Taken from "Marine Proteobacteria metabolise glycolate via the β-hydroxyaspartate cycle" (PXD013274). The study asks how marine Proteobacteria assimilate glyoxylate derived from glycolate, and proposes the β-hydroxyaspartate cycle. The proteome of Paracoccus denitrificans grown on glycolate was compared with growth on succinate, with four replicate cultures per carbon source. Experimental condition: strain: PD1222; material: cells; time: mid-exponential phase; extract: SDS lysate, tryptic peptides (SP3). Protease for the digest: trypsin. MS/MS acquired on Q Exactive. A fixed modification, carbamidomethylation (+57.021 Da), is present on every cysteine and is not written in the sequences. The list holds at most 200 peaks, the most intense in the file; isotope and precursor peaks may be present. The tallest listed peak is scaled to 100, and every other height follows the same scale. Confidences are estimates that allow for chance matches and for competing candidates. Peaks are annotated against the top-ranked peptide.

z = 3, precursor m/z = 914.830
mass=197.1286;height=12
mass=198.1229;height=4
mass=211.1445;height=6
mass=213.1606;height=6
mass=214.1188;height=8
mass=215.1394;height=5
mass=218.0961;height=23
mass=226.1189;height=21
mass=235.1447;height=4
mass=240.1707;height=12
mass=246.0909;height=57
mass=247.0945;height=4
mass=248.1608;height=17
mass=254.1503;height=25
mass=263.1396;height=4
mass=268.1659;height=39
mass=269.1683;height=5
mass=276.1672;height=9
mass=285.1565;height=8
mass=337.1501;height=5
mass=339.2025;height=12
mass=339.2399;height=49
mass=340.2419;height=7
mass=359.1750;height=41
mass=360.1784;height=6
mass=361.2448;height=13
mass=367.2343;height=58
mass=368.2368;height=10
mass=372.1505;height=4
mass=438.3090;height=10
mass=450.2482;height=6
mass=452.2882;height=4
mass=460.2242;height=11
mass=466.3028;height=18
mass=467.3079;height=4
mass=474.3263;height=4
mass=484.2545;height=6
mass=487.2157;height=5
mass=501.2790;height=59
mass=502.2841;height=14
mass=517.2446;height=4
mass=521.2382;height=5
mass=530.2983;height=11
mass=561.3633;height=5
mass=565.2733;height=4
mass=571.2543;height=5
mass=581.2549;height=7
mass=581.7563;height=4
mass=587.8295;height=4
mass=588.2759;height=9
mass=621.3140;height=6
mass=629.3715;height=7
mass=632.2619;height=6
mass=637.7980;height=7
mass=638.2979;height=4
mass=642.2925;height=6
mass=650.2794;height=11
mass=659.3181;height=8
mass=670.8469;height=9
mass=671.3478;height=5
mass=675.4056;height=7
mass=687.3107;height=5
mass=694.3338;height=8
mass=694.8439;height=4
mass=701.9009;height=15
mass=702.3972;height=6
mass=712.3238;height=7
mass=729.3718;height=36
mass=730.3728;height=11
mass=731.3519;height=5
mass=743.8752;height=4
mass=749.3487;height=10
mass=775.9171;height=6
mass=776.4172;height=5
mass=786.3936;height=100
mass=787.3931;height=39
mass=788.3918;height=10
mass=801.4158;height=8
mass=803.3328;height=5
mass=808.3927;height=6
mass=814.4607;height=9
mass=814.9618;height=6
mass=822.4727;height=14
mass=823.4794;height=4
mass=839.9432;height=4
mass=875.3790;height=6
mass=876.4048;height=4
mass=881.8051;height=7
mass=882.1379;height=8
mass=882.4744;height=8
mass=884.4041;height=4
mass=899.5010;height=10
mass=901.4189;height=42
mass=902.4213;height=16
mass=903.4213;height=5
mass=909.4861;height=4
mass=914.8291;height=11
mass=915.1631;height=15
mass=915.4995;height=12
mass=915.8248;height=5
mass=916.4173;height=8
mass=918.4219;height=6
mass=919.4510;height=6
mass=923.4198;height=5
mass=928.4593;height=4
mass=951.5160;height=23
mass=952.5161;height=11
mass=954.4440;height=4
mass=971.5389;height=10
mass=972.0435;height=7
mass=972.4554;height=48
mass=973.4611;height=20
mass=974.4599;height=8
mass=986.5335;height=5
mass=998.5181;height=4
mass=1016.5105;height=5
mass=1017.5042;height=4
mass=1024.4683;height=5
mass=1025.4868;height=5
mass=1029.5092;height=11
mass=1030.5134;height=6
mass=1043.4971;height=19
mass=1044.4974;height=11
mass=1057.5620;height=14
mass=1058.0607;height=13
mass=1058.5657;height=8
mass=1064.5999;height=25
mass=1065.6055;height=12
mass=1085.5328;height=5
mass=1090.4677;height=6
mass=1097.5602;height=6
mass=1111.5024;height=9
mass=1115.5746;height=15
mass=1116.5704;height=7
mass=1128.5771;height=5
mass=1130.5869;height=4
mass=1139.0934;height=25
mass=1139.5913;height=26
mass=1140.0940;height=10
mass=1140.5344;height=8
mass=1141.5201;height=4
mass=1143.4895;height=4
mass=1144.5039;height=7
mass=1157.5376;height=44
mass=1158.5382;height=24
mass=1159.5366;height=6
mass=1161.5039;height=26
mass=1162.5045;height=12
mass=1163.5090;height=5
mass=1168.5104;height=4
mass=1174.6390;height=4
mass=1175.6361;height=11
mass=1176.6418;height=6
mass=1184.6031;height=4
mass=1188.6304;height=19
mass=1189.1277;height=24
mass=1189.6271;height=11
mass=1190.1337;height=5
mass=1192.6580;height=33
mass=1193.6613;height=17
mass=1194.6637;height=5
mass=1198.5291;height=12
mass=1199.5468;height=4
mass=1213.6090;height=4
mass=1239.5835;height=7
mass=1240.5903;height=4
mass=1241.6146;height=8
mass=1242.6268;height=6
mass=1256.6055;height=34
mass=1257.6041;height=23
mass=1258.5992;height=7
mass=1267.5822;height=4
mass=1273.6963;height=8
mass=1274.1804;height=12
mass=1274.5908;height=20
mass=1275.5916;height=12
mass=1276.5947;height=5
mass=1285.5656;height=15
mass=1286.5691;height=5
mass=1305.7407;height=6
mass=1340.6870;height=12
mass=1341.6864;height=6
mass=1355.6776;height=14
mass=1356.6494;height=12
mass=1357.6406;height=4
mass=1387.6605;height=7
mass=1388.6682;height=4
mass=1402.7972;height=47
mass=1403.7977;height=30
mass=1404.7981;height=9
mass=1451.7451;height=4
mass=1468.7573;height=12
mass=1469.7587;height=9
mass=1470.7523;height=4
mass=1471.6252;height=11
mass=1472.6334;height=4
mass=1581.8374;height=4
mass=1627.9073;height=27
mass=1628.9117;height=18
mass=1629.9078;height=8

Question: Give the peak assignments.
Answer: 248.1608 [y2], 361.2448 [y3], 474.3263 [y4], 561.3633 [y5], 675.4056 [y6], 822.4727 [y7], 951.5160 [y8], 1064.5999 [y9], 1192.6580 [y10], 1305.7407 [y11], 1402.7972 [y12], 701.9009 [y12²⁺], 1627.9073 [y14], 814.4607 [y14²⁺], 971.5389 [y17²⁺], 1057.5620 [y19²⁺], 1139.0934 [y20²⁺], 1188.6304 [y21²⁺], 881.8051 [y24³⁺], 197.1286 [b2], 254.1503 [b3], 367.2343 [b4], 466.3028 [b5], 629.3715 [b6], 801.4158 [b8], 986.5335 [b10], 1115.5746 [b11], 1340.6870 [b13], 670.8469 [b13²⁺], 775.9171 [b15²⁺], 839.9432 [b16²⁺], 1174.6390 [y10-H2O], 1175.6361 [y10-NH3], 587.8295 [y10-H2O²⁺], 1130.5869 [y20-NH3²⁺], 1097.5602 [b11-H2O], 339.2399 [a4], 438.3090 [a5], 914.8291 [parent³⁺], 268.1659 [int(PGI)], 339.2025 [int(QPI)], 452.2882 [int(PIQI)], 530.2983 [int(PGIVY)], 269.1683 [int(PGI) 13C], 340.2419 [a4 13C], 368.2368 [b4 13C], 467.3079 [b5 13C], 671.3478 [b13²⁺ 13C], 702.3972 [y12²⁺ 13C], 776.4172 [b15²⁺ 13C], 814.9618 [y14²⁺ 13C], 823.4794 [y7 13C], 882.1379 [y24³⁺ 13C], 882.4744 [y24³⁺ 13C2], 915.1631 [parent³⁺ 13C], 915.4995 [parent³⁺ 13C2], 952.5161 [y8 13C], 972.0435 [y17²⁺ 13C], 1058.0607 [y19²⁺ 13C], 1058.5657 [y19²⁺ 13C2], 1065.6055 [y9 13C], 1116.5704 [b11 13C], 1139.5913 [y20²⁺ 13C], 1140.0940 [y20²⁺ 13C2], 1176.6418 [y10-NH3 13C], 1189.1277 [y21²⁺ 13C], 1189.6271 [y21²⁺ 13C2], 1190.1337 [y21²⁺ 13C3], 1193.6613 [y10 13C], 1194.6637 [y10 13C2], 1341.6864 [b13 13C], 1403.7977 [y12 13C], 1404.7981 [y12 13C2], 1628.9117 [y14 13C], 1629.9078 [y14 13C2]

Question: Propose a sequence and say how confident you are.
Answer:
1) VPGIVYGDGKEPQPIQIEFNSLLTK (prob. 99%)